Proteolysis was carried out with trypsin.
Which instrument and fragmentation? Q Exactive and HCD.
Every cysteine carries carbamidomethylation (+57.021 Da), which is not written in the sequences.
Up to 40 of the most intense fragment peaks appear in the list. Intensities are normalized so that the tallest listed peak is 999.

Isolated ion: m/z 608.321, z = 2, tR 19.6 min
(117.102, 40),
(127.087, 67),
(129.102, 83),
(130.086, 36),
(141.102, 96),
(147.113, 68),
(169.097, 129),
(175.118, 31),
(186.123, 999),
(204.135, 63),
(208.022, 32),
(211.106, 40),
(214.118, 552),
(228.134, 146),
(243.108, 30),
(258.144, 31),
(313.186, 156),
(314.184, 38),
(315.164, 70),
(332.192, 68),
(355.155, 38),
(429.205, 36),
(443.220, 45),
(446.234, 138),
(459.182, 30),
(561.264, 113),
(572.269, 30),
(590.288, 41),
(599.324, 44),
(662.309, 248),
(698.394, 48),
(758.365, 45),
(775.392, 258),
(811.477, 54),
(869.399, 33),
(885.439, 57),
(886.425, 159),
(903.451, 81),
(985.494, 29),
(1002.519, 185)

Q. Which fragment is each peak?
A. 147.11 -> y1, 204.14 -> y2, 332.19 -> y3, 446.23 -> y4, 561.26 -> y5, 662.31 -> y6, 775.39 -> y7, 903.45 -> y8, 1002.52 -> y9, 214.12 -> b2, 313.19 -> b3, 129.10 -> y1-H2O, 130.09 -> y1-NH3, 314.18 -> y3-H2O, 315.16 -> y3-NH3, 429.21 -> y4-NH3, 758.37 -> y7-NH3, 885.44 -> y8-H2O, 886.43 -> y8-NH3, 443.22 -> y8-H2O 2+, 985.49 -> y9-NH3, 186.12 -> a2, 228.13 -> internal-VQ, 243.11 -> internal-NQ, 459.18 -> internal-TDNQ

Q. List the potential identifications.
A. NVVQLTDNQGK
Estimated confidence: 99%

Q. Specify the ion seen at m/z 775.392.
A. m/z 775.392 is assigned as y7, that is, the last 7 residues (LTDNQGK), charge 1+.

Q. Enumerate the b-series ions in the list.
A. b2 and b3.

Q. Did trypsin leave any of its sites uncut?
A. None.

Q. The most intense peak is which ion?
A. At m/z 186.123: a2, corresponding to the first 2 residues (NV), charge 1+, minus CO.